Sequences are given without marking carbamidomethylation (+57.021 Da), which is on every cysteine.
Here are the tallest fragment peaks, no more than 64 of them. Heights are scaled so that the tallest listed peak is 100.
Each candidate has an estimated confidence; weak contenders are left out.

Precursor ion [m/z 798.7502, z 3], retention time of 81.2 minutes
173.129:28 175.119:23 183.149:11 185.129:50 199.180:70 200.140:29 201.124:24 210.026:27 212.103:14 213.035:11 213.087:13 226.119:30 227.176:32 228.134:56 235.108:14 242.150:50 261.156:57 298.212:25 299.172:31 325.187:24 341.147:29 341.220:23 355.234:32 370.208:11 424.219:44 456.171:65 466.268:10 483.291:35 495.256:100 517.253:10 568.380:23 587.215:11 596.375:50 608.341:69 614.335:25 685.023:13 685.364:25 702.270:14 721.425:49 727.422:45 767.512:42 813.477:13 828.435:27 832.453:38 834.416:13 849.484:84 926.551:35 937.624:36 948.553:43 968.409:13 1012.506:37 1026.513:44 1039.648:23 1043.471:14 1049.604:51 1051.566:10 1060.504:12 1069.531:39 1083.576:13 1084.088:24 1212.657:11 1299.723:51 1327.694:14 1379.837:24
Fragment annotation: [(495.26, "y4"), (849.48, "y7"), (608.34, "y5"), (456.17, "int. PDQN[Deamidated]"), (261.16, "y2"), (1049.60, "y9"), (185.13, "b2"), (596.38, "b6"), (721.43, "y6"), (727.42, "b7"), (424.22, "y3"), (948.55, "y8"), (832.45, "y7-NH3"), (483.29, "b5"), (355.23, "int. IIQ"), (299.17, "int. IQG"), (341.15, "int. PDQ"), (298.21, "b3"), (341.22, "int. VQI"), (568.38, "a6"), (1327.69, "y11"), (834.42, "y14 2+"), (1212.66, "y10"), (466.27, "b5-NH3")]
Assignment: AIIQGLMPDQN[Deamidated]YTVQIIAYNK
ID confidence: 90%
Other contenders: AIIQGLMPDQ[Deamidated]NYTVQIIAYNK (confidence 5%)
Too few site-determining ions to place the modification firmly.
Elemental formula: C108H172N26O33S | Theoretical neutral mass: 2393.2301 Da | Precursor error: -0.5 ppm | Share of listed intensity explained: 49% | Bonds covered: 15 of 20 | Precursor neutral mass: 2393.229 Da | Order taken from the database: A1-I2, Q4-G5, P8-Q10, N20-K21

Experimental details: Material from Homo sapiens was analysed. Sample conditions: material: lung tissue; clinical group: lung adenocarcinoma tumor; method: nanoLC-MS/MS, Q Exactive Plus, data-dependent, label-free. Protease: trypsin. Fragment ions were generated by HCD.